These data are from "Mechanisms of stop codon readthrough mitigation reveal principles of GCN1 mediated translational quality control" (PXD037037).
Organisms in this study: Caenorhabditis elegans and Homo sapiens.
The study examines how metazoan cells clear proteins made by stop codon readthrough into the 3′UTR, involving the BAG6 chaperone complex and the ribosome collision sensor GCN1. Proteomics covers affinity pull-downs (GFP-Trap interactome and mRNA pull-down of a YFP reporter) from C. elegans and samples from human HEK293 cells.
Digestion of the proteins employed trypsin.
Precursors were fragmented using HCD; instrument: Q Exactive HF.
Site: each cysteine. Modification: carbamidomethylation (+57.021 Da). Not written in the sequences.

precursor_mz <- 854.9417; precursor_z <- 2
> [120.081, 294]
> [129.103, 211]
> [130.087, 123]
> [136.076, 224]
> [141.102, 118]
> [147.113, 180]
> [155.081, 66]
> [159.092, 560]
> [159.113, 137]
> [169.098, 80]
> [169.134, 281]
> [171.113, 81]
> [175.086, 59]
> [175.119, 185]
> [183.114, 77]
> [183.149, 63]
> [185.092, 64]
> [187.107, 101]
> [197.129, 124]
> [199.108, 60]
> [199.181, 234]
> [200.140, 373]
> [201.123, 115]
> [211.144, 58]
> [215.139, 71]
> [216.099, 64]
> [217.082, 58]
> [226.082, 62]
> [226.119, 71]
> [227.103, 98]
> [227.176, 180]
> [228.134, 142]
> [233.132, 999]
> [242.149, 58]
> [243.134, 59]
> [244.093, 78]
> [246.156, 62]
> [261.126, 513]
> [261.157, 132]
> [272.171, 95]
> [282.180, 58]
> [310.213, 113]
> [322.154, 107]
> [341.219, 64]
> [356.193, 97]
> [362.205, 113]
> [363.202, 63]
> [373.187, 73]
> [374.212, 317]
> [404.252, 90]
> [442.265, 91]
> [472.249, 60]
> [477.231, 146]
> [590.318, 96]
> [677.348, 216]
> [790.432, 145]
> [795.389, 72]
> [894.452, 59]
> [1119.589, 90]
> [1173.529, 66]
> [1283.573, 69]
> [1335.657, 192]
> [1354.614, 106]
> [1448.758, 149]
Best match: M(+15.99)IISESEILSLDTNK
Reliability: high
Modified residues: oxidation on M1; Calculated monoisotopic mass: 1707.8601 Da; Bonds covered: 10 of 14; Taxon: Caenorhabditis elegans; Precursor neutral mass: 1707.869 Da; Stretches of unproven order: M1-I2, S4-E5, S6-I8
Matched peaks:
a2	233.132
b2	261.126
b3	374.212
y6	677.348
y1-H2O	129.103
y12	1335.657
y1	147.113
y13	1448.758
y4	477.231
y7	790.432
y2	261.157
b2-CH4SO	197.129
y1-NH3	130.087
b3-CH4SO	310.213
y3	362.205
y5	590.318
y10	1119.589
Probably co-isolated: NIQAEEMVEFDSGIK (2+, m/z 855.41): b2 228.134, b3 356.193, y4 404.252, y7 795.389, y12 1354.614